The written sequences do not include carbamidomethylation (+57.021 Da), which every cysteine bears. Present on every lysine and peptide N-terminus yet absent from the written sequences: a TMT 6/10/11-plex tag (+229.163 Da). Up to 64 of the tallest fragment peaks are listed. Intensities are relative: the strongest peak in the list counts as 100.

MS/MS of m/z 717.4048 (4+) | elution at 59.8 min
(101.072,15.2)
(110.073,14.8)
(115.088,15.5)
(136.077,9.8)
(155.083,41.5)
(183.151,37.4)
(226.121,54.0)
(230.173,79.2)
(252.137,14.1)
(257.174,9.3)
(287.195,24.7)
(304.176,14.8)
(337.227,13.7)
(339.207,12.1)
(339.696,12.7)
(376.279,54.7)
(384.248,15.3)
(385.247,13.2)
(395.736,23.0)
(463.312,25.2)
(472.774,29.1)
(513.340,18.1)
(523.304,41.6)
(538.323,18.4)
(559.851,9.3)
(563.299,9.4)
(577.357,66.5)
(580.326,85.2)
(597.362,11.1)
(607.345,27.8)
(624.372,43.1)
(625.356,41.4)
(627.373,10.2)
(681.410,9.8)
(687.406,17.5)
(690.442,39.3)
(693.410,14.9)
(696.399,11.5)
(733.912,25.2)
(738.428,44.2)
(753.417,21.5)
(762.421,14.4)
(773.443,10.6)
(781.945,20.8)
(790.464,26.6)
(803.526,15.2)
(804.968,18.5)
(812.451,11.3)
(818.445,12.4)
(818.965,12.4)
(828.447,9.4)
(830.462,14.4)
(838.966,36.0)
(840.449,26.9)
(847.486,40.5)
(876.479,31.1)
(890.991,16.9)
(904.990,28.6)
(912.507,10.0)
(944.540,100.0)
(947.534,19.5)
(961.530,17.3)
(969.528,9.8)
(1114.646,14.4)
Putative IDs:
  GPPGSAGSPGKDGLN[Deamidated]GLPGPIGPPGPR at M+1 (strong)
Mods: deamidation on N15
Explained intensity: 55%
Bond coverage: 18 of 26
Protein: Collagen alpha-1(I) chain (Col1a1, P11087)
Residues: 1131-1157
Order not fixed by the main ion series: P3-G4, P9-D12, P23-R27
Peak annotations: 523.30 -> y5 | 580.33 -> y6 | 693.41 -> y7 | 790.46 -> y8 | 395.74 -> y8²⁺ | 847.49 -> y9 | 944.54 -> y10 | 472.77 -> y10²⁺ | 1114.65 -> y12 | 287.20 -> b1 | 384.25 -> b2 | 538.32 -> b4 | 625.36 -> b5 | 696.40 -> b6 | 753.42 -> b7 | 840.45 -> b8 | 733.91 -> b12²⁺ | 762.42 -> b13²⁺ | 818.97 -> b14²⁺ | 876.48 -> b15²⁺ | 904.99 -> b16²⁺ | 961.53 -> b17²⁺ | 563.30 -> y6-NH3 | 773.44 -> y8-NH3 | 830.46 -> y9-NH3 | 607.35 -> b5-H2O | 597.36 -> a5 | 812.45 -> a8 | 155.08 -> internal PG | 252.14 -> internal PPG | 627.37 -> internal PGKD | 230.17 -> cleaved tag

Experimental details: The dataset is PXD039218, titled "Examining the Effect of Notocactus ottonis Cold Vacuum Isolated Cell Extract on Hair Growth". The sample: organism: Mus musculus; material: skin; treatment: vehicle (propylene glycol, ethanol, water); time: 1 week; fraction: 4. The digestion used trypsin. Instrument: Q Exactive; fragmentation: HCD.